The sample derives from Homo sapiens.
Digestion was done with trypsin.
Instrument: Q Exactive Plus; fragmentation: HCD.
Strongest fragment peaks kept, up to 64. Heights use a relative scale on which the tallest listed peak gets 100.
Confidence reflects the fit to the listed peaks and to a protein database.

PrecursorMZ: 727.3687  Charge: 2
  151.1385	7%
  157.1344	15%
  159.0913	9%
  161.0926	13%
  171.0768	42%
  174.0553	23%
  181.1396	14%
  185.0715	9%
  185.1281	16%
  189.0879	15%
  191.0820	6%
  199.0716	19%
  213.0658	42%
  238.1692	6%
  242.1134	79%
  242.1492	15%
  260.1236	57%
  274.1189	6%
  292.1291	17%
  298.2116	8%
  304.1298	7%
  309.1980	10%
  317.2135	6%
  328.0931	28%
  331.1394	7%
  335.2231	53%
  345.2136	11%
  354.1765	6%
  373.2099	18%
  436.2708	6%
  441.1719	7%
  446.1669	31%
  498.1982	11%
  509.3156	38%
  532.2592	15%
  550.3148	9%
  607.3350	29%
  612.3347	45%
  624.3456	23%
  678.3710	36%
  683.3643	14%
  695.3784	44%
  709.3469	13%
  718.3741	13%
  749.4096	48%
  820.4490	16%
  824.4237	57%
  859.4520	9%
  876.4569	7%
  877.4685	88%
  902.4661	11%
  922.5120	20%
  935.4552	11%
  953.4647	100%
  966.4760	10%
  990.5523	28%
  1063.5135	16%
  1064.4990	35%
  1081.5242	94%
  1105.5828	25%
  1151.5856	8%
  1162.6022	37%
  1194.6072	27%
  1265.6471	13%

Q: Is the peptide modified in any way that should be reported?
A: Yes, as follows: a heavy SILAC label on R13.

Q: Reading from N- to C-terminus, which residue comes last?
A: Arginine, written R.

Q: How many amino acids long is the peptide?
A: A total of 13 residues.

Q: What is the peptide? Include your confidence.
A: TSALQEEADSIQR(+6.02) (near certain)

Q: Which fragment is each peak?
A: {"181.1396": "y1", "309.1980": "y2", "509.3156": "y4", "624.3456": "y5", "695.3784": "y6", "824.4237": "y7", "953.4647": "y8", "1081.5242": "y9", "1194.6072": "y10", "1265.6471": "y11", "189.0879": "b2", "260.1236": "b3", "373.2099": "b4", "935.4552": "y8-H2O", "1063.5135": "y9-H2O", "1064.4990": "y9-NH3", "532.2592": "y9-H2O²⁺", "171.0768": "b2-H2O", "242.1134": "b3-H2O", "161.0926": "a2", "345.2136": "a4", "157.1344": "internal AL-CO", "185.1281": "internal AL", "242.1492": "internal LQ"}